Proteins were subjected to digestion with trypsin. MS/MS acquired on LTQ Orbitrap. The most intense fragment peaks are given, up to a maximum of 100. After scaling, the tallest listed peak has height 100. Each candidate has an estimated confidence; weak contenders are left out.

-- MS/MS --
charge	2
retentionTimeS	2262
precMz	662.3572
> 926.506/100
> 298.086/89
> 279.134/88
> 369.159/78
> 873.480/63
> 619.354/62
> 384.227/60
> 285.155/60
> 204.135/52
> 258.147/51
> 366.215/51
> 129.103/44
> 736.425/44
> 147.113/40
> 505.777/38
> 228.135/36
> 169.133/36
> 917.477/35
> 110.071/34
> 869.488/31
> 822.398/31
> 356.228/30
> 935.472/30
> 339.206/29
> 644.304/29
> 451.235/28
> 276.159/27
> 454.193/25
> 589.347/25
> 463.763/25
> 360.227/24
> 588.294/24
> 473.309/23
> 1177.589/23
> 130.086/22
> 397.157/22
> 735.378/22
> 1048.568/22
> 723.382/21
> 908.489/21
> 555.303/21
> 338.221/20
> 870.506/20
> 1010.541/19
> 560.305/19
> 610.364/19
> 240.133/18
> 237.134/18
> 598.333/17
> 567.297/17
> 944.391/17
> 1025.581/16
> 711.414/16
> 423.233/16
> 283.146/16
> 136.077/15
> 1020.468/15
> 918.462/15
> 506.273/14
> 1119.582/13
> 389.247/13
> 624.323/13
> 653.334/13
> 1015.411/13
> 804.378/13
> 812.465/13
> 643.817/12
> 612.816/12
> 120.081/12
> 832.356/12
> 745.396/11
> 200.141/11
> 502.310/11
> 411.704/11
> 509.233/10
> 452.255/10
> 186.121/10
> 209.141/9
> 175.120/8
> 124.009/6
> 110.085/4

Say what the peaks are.
- imm(H), 110.071
- imm(F), 120.081
- y1-H2O, 129.103
- y1-NH3, 130.086
- y1, 147.113
- y2-H2O, 258.147
- y2, 276.159
- y3, 389.247
- b7++, 411.704
- a4, 423.233
- b4, 451.235
- y8++, 505.777
- y9++, 555.303
- b5, 588.294
- y5, 589.347
- y10++, 612.816
- y6, 736.425
- b7-H2O, 804.378
- b7, 822.398
- y7, 873.480
- b8-H2O, 917.477
- b8, 935.472
- y8, 1010.541
- b9, 1048.568
- b10, 1177.589

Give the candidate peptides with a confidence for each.
1) VDVHHFSLLEK, 99%